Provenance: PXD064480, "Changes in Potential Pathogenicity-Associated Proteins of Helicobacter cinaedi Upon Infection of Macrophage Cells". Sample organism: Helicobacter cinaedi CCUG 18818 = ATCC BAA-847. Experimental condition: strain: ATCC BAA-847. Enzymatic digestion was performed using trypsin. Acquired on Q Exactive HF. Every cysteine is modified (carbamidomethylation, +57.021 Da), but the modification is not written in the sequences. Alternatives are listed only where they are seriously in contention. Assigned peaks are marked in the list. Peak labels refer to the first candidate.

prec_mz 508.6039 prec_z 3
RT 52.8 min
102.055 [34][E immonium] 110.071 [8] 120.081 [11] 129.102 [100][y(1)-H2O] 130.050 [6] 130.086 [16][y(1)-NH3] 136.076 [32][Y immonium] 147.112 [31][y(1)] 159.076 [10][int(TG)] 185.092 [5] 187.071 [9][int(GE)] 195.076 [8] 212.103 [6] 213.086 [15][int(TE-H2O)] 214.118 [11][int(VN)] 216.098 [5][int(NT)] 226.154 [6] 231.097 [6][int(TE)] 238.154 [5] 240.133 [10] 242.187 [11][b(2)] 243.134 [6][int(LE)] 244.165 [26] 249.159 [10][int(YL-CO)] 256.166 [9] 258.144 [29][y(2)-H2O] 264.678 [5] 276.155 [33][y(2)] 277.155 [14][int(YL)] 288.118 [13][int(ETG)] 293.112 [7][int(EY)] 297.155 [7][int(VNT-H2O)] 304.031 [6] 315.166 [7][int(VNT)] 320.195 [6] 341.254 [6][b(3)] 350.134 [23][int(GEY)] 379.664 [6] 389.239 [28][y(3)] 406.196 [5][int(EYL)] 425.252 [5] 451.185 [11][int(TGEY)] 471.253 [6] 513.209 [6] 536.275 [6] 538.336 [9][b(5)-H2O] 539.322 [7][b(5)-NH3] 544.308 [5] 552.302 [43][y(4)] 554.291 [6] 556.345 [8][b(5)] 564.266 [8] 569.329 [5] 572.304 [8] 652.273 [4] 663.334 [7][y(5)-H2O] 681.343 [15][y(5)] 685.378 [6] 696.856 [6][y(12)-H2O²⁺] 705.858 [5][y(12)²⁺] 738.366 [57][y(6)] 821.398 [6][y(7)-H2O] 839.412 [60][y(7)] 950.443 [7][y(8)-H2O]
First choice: IKVNTETGEYLEK
How sure: almost certain
Modified residues: none | Precursor error: +1.3 ppm | Explained intensity: 79% | Bond coverage: 11 of 12 | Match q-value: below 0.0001 | From protein: Elongation factor P (efp, A0AAI8MLU7) | Location: 173-185 | Organism: Helicobacter cinaedi | Order not shown by the fragments: N4-T5